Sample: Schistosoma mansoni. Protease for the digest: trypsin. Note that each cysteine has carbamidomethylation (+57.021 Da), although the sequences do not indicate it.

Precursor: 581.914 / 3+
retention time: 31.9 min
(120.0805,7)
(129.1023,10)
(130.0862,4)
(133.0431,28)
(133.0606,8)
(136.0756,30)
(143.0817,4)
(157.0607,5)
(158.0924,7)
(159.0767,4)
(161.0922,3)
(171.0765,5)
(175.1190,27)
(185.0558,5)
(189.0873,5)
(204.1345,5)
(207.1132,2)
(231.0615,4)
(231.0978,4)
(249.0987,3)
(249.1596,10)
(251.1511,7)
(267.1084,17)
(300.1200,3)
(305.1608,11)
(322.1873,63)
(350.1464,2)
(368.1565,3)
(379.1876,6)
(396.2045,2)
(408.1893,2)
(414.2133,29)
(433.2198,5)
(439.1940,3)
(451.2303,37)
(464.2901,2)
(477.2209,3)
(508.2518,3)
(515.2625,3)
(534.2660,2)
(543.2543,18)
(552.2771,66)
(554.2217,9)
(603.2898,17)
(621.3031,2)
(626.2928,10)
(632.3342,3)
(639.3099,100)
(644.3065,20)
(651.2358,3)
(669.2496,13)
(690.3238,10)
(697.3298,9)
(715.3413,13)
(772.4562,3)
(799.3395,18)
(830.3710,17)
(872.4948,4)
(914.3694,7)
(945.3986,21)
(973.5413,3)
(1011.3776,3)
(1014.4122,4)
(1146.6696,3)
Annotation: y1 at 175.1190 | y2 at 322.1873 | y3 at 451.2303 | y4 at 552.2771 | y5 at 639.3099 | y6 at 799.3395 | y7 at 914.3694 | b3 at 414.2133 | b4 at 543.2543 | b5 at 644.3065 | b6 at 715.3413 | b7 at 830.3710 | b8 at 945.3986 | y1-NH3 at 158.0924 | y2-NH3 at 305.1608 | y3-H2O at 433.2198 | y4-H2O at 534.2660 | y5-H2O at 621.3031 | y8-H2O at 1011.3776 | b3-H2O at 396.2045 | b5-H2O at 626.2928 | b6-H2O at 697.3298 | a2 at 249.1596 | a4 at 515.2625 | int ST-CO at 161.0922 | int ST-H2O at 171.0765 | int ST at 189.0873 | int DD at 231.0615 | int ET at 231.0978 | int HE-H2O at 249.0987 | int LH at 251.1511 | int HE at 267.1084 | int HET-H2O at 350.1464 | int HET at 368.1565 | int HETA at 439.1940 | immonium F at 120.0805 | immonium C(cam) at 133.0431 | immonium Y at 136.0756
Top candidate: YLHETADDCSTEFR
Confidence: 0.99
PTMs: only the fixed ones
Intensity explained: 82%
Bonds covered: 11 of 13
Protein match: Nicotinamide phosphoribosyltransferase (G4VE80)
Location: 167-180
Organism: Schistosoma mansoni
Order not shown by the fragments: Y1-H3